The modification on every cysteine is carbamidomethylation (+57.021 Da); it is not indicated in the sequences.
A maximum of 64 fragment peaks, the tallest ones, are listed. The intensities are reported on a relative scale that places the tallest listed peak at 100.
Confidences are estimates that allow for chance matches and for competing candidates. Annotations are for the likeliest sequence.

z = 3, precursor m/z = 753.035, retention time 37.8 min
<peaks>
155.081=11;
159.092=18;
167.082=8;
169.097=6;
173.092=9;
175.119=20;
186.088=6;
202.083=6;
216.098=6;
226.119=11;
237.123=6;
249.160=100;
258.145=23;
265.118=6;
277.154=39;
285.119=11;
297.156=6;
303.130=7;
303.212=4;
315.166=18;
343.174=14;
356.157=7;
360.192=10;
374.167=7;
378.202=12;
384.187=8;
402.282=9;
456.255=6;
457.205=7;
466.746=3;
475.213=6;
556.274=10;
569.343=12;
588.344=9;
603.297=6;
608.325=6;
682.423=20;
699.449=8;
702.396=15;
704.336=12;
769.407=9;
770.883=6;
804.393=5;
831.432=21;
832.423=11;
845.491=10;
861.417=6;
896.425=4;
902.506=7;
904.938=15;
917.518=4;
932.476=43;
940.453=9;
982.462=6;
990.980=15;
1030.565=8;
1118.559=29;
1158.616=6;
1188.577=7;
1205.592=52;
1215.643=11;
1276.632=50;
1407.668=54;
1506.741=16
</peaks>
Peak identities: 175.119 is y1 +R | 303.212 is y2 +K | 402.282 is y3 +V | 588.344 is y5 +GE | 702.396 is y6 +N | 831.432 is y7 +E | 932.476 is y8 +T | 466.746 is y8^2 | 1118.559 is y9 +W | 1205.592 is y10 +S | 603.297 is y10^2 | 1276.632 is y11 +A | 1407.668 is y12 +M | 704.336 is y12^2 | 1506.741 is y13 +V | 804.393 is y14^2 +T | 861.417 is y15^2 +N | 904.938 is y16^2 +S | 940.453 is y17^2 +A | 990.980 is y18^2 +T | 277.154 is b2 +IY | 378.202 is b3 +T | 1188.577 is y10-17 | 896.425 is y16-17^2 | 982.462 is y18-17^2 | 360.192 is b3-18 | 832.423 is b8-18 | 249.160 is a2 | 155.081 is int TA-18 | 173.092 is int TA | 202.083 is int SN | 216.098 is int NT | 237.123 is int YT-28 | 265.118 is int YT | 285.119 is int SNT-18 | 297.156 is int NTV-18 | 303.130 is int SNT | 315.166 is int NTV | 374.167 is int TASN | 159.092 is imm(W)
Candidate: IYTASNTVMASWTENGEVKR
Posterior probability: 99%
Next best: none close
Calculated monoisotopic mass: 2256.0845 Da

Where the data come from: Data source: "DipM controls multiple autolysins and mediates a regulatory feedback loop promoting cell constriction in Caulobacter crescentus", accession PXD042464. The sample is from Caulobacter vibrioides. The peptides come from proteins digested with trypsin. How were the spectra acquired? On Q Exactive Plus, using HCD.